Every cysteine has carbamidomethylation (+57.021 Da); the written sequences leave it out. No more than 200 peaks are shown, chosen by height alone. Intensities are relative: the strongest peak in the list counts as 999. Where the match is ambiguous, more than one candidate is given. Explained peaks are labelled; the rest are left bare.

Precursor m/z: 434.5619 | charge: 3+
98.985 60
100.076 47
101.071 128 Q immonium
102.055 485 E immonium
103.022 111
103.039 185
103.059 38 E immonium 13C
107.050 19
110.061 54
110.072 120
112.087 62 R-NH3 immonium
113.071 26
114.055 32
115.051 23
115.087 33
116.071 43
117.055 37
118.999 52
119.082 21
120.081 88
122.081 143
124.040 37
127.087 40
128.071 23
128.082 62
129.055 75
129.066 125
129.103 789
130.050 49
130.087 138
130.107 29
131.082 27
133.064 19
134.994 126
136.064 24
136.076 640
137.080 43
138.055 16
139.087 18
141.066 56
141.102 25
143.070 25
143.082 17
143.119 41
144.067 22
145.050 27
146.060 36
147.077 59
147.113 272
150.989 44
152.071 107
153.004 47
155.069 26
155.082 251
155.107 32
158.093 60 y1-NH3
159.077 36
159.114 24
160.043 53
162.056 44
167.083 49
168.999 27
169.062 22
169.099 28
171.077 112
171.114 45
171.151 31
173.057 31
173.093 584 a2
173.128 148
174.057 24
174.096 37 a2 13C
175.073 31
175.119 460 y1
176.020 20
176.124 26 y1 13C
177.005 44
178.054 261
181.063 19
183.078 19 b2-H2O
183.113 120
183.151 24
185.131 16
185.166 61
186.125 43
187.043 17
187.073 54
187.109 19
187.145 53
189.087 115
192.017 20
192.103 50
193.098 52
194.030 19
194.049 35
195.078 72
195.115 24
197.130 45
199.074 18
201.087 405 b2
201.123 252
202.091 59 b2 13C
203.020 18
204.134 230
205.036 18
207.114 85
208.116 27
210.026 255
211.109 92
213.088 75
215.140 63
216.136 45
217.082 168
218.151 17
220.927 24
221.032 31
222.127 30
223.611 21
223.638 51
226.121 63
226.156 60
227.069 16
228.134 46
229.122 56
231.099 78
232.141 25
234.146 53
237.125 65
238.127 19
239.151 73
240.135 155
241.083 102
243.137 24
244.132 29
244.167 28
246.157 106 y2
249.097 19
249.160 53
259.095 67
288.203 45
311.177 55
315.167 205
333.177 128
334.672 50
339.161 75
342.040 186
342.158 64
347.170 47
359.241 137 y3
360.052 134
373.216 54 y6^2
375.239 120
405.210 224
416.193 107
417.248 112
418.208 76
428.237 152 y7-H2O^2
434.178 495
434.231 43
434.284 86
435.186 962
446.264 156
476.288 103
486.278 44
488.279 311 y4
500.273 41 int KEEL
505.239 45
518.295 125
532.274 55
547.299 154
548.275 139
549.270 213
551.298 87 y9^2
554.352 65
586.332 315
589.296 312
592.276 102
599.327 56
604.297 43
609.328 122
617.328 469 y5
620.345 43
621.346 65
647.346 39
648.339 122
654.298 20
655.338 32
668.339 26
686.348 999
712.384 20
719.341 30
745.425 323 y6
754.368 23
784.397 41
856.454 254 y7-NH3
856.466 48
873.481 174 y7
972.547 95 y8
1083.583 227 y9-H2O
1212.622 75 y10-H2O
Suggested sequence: AEEVQKEELAR
Certainty: 99%
Precursor error: +1.2 ppm | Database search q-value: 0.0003 | From protein: Assembly factor CBP4 (CBP4, P37267) | Position in protein: 105-115 | Taxon: Saccharomyces cerevisiae | Observed mass: 1300.664 Da | Order not shown by the fragments: A1-E2

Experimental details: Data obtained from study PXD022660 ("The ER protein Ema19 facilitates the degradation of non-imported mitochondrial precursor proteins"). Species in the dataset: Chlamydomonas reinhardtii and Saccharomyces cerevisiae. The sample: material: cell lysate; medium: full medium with 2% glucose; extract: GFP-Trap co-immunoprecipitation, on-bead tryptic digest. enzyme=trypsin. Spectra were acquired on Q Exactive HF. The peak lists were processed by MaxQuant, which moves fragments of known charge to their 1+ m/z.